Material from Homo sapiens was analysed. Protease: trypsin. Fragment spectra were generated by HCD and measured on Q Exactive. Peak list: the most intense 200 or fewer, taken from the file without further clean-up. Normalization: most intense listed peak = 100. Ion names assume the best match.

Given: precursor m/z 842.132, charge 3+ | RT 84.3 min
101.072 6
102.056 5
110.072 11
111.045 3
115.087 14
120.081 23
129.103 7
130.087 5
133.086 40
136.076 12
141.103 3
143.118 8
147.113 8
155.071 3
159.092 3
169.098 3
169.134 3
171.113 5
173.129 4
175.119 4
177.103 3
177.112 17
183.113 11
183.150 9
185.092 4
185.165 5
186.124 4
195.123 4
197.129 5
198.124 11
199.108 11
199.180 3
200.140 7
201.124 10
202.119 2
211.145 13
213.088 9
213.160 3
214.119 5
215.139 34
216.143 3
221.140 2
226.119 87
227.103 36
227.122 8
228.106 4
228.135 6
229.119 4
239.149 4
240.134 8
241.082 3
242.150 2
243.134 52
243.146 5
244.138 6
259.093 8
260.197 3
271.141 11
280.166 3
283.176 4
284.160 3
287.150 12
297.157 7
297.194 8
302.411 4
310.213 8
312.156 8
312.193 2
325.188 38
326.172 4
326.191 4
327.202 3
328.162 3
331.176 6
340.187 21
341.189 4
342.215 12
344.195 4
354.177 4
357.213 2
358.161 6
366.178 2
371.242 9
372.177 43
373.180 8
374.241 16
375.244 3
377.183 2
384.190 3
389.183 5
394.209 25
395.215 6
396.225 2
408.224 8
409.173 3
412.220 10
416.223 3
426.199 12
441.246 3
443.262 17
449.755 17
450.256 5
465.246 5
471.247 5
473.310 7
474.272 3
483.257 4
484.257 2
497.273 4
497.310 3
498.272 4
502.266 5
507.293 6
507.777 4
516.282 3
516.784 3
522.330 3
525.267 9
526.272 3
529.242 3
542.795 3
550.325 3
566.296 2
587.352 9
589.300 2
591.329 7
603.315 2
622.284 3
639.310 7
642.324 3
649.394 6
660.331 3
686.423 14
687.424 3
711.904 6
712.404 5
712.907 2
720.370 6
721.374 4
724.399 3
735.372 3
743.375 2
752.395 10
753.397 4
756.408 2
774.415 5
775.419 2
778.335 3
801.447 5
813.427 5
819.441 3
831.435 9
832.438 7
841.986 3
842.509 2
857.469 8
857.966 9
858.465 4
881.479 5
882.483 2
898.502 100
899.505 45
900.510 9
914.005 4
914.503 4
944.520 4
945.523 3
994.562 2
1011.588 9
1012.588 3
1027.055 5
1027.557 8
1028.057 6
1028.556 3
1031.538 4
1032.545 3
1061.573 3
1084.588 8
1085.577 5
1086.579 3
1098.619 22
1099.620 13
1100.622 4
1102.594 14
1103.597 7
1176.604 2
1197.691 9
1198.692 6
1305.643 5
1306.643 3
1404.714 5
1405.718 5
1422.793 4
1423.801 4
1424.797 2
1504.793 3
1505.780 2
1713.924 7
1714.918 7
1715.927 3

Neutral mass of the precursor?
Using (m/z − 1.00728) × 3, the mass is 2523.374 Da.

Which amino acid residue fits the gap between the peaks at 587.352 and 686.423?
A residue mass of 99.068, that of valine (V), matches the observed gap of 99.071.

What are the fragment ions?
101.072 immonium Q, 120.081 immonium F, 129.103 y1-H2O+, 130.087 y1-NH3+, 147.113 y1+, 260.197 y2+, 297.157 int APQ, 312.156 int PDV, 325.188 b2-NH3+, 326.172 int IPD, 326.191 b2-NH3+ iso1, 327.202 int VNL, 328.162 int NVN, 342.215 b2+, 357.213 y3-NH3+, 374.241 y3+, 375.244 y3+ iso1, 384.190 int SAPQ, 389.183 int PSFG, 396.225 int APQV, 412.220 int PQVS, 416.223 b7++, 426.199 int PDVN, 441.246 y8-NH3++, 443.262 b3+, 449.755 y8++, 450.256 y8++ iso1, 473.310 y4+, 502.266 int PSFGI, 516.282 b9++, 516.784 b9++ iso1, 525.267 int PDVNV, 526.272 int PDVNV iso1, 542.795 b10-H2O++, 587.352 y5+, 589.300 int PSFGIS, 639.310 int PDVNVN, 686.423 y6+, 687.424 y6+ iso1, 711.904 y13++, 712.404 y13++ iso1, 712.907 y13++ iso2, 756.408 b6-H2O+, 774.415 b6+, 775.419 b6+ iso1, 801.447 y7+, 813.427 b7-H2O+, 831.435 b7+, 832.438 b7+ iso1, 881.479 y8-NH3+, 882.483 y8-NH3+ iso1, 898.502 y8+, 899.505 y8+ iso1, 900.510 y8+ iso2, 944.520 b8+, 945.523 b8+ iso1, 994.562 y9-NH3+, 1011.588 y9+, 1012.588 y9+ iso1, 1084.588 b10-H2O+, 1098.619 y10+, 1099.620 y10+ iso1, 1100.622 y10+ iso2, 1102.594 b10+, 1103.597 b10+ iso1, 1197.691 y11+, 1198.692 y11+ iso1, 1422.793 y13+, 1423.801 y13+ iso1, 1424.797 y13+ iso2

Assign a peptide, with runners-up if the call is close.
VK(gg)TPSFGISAPQVSIPDVNVNLK
Certainty: 0.99
Competing matches: none close

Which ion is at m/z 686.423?
m/z 686.423: y6+, the last 6 residues (VNVNLK), charge 1+.

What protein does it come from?
Neuroblast differentiation-associated protein AHNAK (AHNAK, Q09666), residues 5182 to 5204.

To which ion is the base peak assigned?
m/z 898.502 is labelled y8+, which refers to the last 8 residues (PDVNVNLK), charge 1+.

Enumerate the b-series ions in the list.
b2, b3, b6, b7, b8, b9 and b10.